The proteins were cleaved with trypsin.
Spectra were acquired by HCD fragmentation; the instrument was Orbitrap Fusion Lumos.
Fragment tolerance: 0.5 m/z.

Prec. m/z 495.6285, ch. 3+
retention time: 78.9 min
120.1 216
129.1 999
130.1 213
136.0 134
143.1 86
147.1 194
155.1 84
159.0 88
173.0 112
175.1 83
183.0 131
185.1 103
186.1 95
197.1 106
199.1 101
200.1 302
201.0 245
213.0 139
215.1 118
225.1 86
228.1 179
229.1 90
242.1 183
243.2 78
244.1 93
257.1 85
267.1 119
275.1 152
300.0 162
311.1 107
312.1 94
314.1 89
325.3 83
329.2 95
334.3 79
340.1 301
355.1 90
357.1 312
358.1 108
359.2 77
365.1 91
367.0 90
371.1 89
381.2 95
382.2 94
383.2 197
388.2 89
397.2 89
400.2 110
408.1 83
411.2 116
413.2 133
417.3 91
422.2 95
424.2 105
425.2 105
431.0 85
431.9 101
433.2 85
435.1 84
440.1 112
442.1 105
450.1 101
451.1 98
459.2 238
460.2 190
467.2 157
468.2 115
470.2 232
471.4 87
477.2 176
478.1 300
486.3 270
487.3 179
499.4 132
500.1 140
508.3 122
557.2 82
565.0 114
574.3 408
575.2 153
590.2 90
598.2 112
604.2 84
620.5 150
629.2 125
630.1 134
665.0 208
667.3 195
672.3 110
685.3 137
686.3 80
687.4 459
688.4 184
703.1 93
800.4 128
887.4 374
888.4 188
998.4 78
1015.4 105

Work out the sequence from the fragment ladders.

The precursor m/z of 495.6285 at charge 3+ translates to a neutral mass of 1483.864 Da.

Reading from the C-terminal end, the y series starts at water plus a proton (19.018):
y1 147.1: +128.1 = K/Q
y2 275.1: +128.0 = K/Q
y3 388.2: +113.1 = L/I
y? 574.3: +186.1 = perhaps W, or A + D, or E + G, or S + V (order unknown)
y? 687.4: +113.1 = L/I
y? 800.4: +113.0 = L/I
y? 887.4: +87.0 = S
The gap from the last y ion to the whole peptide (MH+) is 597.5, which corresponds to an open gap

For the b series, read from the N-terminus and start from a proton (1.007):
b2 228.1: +227.1 = perhaps A + R, or K/Q + V, or L/I + N (order unknown)
b3 357.1: +129.0 = E
b4 470.2: +113.1 = L/I
b5 598.2: +128.0 = K/Q
b6 685.3: +87.1 = S

Sequence with mass gaps: <227.1>EL(K/Q)SLL<186.1>L(K/Q)(K/Q). L = Leu or Ile.

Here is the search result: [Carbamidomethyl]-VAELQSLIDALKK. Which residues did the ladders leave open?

The gap of 227.1 is [Carbamidomethyl]-VA, calculated 227.127.
The gap of 186.1 is DA, calculated 186.064.
Total: 1483.861 Da calculated, 1483.864 Da from the precursor.

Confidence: highly likely, 85%
Ion assignments: 129.1 a1 or y1-H2O; 147.1 y1; 200.1 a2; 228.1 b2; 257.1 y2-H2O; 275.1 y2; 334.3 b6-H2O++; 357.1 b3; 358.1 b3 13C; 388.2 y3; 470.2 b4; 471.4 b4 13C; 508.3 y9++; 557.2 y5-NH3; 565.0 y10++; 574.3 y5; 575.2 y5 13C; 598.2 b5; 629.2 y11++; 665.0 y12++; 685.3 b6; 686.3 b6 13C; 687.4 y6; 688.4 y6 13C; 800.4 y7; 887.4 y8; 888.4 y8 13C